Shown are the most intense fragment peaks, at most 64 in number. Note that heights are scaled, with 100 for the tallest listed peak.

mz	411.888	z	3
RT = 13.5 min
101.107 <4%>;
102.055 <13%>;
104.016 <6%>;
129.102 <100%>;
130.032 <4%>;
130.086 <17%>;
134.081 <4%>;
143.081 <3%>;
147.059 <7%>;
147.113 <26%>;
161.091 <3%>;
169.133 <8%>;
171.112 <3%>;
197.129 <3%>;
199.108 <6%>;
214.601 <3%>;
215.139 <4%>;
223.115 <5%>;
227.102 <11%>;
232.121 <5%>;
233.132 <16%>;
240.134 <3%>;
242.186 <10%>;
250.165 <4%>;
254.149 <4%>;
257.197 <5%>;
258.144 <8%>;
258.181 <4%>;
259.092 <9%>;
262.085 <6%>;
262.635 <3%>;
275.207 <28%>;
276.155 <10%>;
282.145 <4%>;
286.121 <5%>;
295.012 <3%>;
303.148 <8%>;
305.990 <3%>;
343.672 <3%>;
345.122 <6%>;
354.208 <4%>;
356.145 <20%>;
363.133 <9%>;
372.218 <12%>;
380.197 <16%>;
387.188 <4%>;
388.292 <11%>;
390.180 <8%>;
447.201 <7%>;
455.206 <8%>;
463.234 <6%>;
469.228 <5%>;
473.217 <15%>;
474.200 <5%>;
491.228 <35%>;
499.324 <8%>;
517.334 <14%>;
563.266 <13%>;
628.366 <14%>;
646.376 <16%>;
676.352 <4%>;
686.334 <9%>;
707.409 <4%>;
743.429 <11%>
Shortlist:
- KC[Propionamide]STPEEIKK	75%
Measured neutral mass: 1232.642 Da
Annotated peaks:
a1	101.107
immonium E	102.055
y1-H2O	129.102
y1-NH3	130.086
y1	147.113
y4-H2O++	250.165
y2-H2O	257.197
y2-NH3	258.181
y2	275.207
b2-NH3	286.121
b2	303.148
int. C[Propionamide]ST-H2O	345.122
int. PEE	356.145
int. C[Propionamide]ST	363.133
y6++	372.218
y3	388.292
b3	390.180
a4	463.234
int. PEEI	469.228
b4-H2O	473.217
b4-NH3	474.200
b4	491.228
y4-H2O	499.324
y4	517.334
y5-H2O	628.366
y5	646.376
y6	743.429

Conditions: Species: Homo sapiens. The sample was digested using trypsin. Precursors were fragmented using HCD; instrument: LTQ Orbitrap Velos.